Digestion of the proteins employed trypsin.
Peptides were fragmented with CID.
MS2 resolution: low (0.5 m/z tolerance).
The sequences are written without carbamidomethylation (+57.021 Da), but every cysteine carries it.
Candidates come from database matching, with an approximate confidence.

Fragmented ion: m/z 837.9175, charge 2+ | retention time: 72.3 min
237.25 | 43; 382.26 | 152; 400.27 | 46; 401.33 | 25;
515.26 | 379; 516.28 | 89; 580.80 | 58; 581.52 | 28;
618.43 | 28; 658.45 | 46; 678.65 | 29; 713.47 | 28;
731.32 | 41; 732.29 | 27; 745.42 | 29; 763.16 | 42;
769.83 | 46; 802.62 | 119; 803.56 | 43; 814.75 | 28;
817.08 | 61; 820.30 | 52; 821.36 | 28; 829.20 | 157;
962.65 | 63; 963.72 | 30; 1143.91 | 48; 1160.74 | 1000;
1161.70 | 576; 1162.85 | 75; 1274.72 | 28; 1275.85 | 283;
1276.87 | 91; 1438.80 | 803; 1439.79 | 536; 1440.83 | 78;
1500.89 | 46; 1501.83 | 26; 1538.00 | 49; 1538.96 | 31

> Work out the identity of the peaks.
| m/z | ion |
|---|---|
| 237.25 | b2 |
| 382.26 | b3-H2O |
| 400.27 | b3 |
| 515.26 | b4 |
| 516.28 | b4 iso1 |
| 658.45 | y6 |
| 713.47 | b6 |
| 745.42 | y7 |
| 769.83 | y14++ |
| 802.62 | y8 |
| 803.56 | y8 iso1 |
| 829.20 | precursor-H2O++ |
| 962.65 | y9 |
| 963.72 | y9 iso1 |
| 1160.74 | y11 |
| 1161.70 | y11 iso1 |
| 1274.72 | b12 |
| 1275.85 | y12 |
| 1276.87 | y12 iso1 |
| 1438.80 | y13 |
| 1439.79 | y13 iso1 |
| 1500.89 | b14 |
| 1501.83 | b14 iso1 |
| 1538.00 | y14 |
| 1538.96 | y14 iso1 |

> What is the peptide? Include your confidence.
1. HVYDPTCGSGSLLLR (confident, 99%)

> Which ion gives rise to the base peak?
Ion y11 is the peak at m/z 1160.74: the last 11 residues (PTCGSGSLLLR), charge 1+.

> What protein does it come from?
site-specific DNA-methyltransferase (adenine-specific) (hsdM, A0A0H3K971), residues 287 to 301.

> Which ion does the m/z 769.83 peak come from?
At m/z 769.83 the ion is y14++, which denotes the last 14 residues (VYDPTCGSGSLLLR), charge 2+.

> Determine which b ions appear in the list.
b2, b3, b4, b6, b12 and b14.